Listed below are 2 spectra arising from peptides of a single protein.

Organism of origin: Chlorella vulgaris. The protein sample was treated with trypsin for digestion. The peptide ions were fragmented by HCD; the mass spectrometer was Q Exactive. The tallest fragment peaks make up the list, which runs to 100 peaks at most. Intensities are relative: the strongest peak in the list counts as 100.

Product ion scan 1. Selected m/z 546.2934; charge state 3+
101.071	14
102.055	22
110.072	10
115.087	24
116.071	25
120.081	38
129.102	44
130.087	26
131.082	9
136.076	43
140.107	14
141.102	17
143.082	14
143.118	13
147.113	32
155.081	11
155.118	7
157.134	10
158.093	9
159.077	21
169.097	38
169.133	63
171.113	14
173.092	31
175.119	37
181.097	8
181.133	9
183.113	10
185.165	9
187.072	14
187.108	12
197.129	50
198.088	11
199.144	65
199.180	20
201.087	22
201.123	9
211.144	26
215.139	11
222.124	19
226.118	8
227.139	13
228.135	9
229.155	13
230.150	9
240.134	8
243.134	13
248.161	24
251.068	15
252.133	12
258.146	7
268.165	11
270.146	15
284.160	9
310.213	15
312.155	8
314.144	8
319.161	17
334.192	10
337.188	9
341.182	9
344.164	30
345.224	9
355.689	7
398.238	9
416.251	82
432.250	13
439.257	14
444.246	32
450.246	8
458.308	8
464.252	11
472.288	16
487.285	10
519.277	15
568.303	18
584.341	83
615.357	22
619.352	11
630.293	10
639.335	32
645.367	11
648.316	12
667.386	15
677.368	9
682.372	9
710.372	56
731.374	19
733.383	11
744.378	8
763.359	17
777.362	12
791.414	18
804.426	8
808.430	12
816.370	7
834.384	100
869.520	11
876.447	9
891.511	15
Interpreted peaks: 147.113 y1, 248.161 y2, 416.251 y4, 487.285 y5, 584.341 y6, 731.374 y7, 464.252 y9²⁺, 197.129 b2, 310.213 b3, 439.257 b4, 568.303 b5, 639.335 b6, 710.372 b7, 129.102 y1-H2O, 130.087 y1-NH3, 230.150 y2-H2O, 116.071 y2-NH3²⁺, 398.238 y4-H2O, 284.160 y6-NH3²⁺, 432.250 y9-CH4SO²⁺, 169.133 a2, 240.134 int AAP, 252.133 int PAT-H2O, 268.165 int APV, 270.146 int PAT, 337.188 int PAPA, 341.182 int APAT, 344.164 int PVM[Oxidation], 102.055 immonium E
Sequence: PVLEEAAPVM[Oxidation]PAPATK
ID confidence: 0.99

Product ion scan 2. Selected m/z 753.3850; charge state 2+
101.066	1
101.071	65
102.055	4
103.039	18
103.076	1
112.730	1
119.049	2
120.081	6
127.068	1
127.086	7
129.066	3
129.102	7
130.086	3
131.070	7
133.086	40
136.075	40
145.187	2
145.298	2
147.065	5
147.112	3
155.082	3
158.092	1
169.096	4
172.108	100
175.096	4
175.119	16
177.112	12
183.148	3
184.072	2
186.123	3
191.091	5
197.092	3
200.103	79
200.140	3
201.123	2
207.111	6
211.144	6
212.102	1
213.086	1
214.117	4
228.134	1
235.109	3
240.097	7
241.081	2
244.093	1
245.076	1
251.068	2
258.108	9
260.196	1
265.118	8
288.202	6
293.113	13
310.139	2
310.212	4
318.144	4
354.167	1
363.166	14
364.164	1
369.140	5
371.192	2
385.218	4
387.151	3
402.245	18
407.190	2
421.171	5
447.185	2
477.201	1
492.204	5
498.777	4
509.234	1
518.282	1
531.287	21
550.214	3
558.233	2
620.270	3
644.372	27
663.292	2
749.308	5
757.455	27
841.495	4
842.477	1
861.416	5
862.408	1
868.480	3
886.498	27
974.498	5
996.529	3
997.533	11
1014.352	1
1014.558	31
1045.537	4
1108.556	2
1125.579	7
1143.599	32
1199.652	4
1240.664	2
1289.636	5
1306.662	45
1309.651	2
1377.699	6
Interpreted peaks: 175.119 y1, 288.202 y2, 402.245 y3, 531.287 y4, 644.372 y5, 757.455 y6, 886.498 y7, 1014.558 y8, 1143.599 y9, 1306.662 y10, 1377.699 y11, 129.066 b1, 200.103 b2, 363.166 b3, 492.204 b4, 620.270 b5, 749.308 b6, 158.092 y1-NH3, 385.218 y3-NH3, 868.480 y7-H2O, 997.533 y8-NH3, 498.777 y8-H2O²⁺, 1125.579 y9-H2O, 1289.636 y10-NH3, 101.071 a1, 172.108 a2, 200.140 int NL-CO, 207.111 int AY-CO, 228.134 int NL, 235.109 int AY, 240.097 int EQ-H2O, 244.093 int EN, 258.108 int EQ, 265.118 int YE-CO, 293.113 int YE, 369.140 int EQE-H2O, 371.192 int QEL, 387.151 int EQE, 421.171 int YEQ, 550.214 int YEQE, 102.055 immonium E, 136.075 immonium Y
Sequence: [Carbamidomethyl]-AAYEQELLENLR
ID confidence: 0.90

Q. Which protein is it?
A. Uncharacterized protein (D9Q98_010223, A0A9D4TJV9).

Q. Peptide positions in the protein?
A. AAYEQELLENLR (79-90), PVLEEAAPVMPAPATK (235-250).

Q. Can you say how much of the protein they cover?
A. They cover 8% of the protein, 28 of its 366 residues.